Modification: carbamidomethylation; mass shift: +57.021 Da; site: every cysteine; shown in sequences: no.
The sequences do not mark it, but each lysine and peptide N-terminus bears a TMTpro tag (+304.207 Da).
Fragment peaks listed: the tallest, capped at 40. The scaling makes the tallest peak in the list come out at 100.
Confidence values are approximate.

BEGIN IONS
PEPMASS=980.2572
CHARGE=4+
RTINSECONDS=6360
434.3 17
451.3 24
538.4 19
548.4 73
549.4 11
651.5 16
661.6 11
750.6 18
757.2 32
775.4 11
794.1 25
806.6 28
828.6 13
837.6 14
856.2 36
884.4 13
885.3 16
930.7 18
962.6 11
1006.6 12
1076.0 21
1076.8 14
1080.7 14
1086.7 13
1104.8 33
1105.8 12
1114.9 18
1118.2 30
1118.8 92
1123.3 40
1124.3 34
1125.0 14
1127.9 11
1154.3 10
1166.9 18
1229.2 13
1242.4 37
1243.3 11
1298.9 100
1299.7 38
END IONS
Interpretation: EPPPVYPDLAEVVGYQWSSPSEATESFLSK, 0.90
Bond coverage: 11 of 29; Species: Homo sapiens; Measured neutral mass: 3917.000 Da; Residues the ladder does not order: P2-V12, Y15-Q16, P20-F27
Peak assignments: b1 at 434.3, y1 at 451.3, y2 at 538.4, y3 at 651.5, y11++ at 750.6, y12++ at 794.1, b12++ or b5-H2O at 806.6, y13++ at 837.6, b13++ at 856.2, y14++ at 930.7, y16++ at 1076.0, y17++ at 1104.8, b17++ at 1123.3, y18++ at 1154.3, b18++ at 1166.9

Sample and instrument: Taxon: Homo sapiens. Enzyme: trypsin. Tandem mass spectra were obtained on Orbitrap Eclipse by means of CID fragmentation. Low-resolution MS/MS; allow 0.5 m/z on fragment masses.